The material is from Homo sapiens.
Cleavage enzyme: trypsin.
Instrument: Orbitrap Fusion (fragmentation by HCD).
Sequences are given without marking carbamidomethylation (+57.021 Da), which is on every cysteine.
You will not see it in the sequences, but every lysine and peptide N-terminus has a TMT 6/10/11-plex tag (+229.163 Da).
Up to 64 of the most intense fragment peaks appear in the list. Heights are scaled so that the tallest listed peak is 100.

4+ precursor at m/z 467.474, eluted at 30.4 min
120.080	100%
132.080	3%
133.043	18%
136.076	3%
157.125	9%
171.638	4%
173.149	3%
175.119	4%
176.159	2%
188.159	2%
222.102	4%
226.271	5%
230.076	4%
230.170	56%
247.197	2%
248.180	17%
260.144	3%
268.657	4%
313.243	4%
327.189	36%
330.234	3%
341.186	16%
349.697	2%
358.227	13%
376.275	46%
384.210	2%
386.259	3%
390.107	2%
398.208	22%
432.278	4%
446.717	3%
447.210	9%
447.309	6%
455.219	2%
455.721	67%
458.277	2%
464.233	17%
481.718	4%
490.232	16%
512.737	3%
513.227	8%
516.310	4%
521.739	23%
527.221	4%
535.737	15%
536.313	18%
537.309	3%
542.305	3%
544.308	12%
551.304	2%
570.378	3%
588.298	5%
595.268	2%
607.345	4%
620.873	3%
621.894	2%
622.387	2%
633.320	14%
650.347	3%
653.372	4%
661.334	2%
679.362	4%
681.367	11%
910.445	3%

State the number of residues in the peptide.
10 residues long.

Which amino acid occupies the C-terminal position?
That is lysine (K).

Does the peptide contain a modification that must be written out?
No modifications to list.

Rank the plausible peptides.
- QWHNDCFNCK 99%

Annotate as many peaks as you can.
120.080	Imm-F
133.043	Imm-C(cam)
230.076	internal ND
230.170	cleaved tag
260.144	y2-NH3(2+)
268.657	y2(2+)
330.234	a1
341.186	b3(2+)
358.227	b1
376.275	y1
390.107	internal NDC
398.208	b4(2+)
446.717	b5-H2O(2+)
447.210	b5-NH3(2+)
455.721	b5(2+)
516.310	a2
527.221	b6-NH3(2+)
535.737	b6(2+)
544.308	b2
633.320	y3-NH3
650.347	y3
653.372	a3
681.367	b3
910.445	b5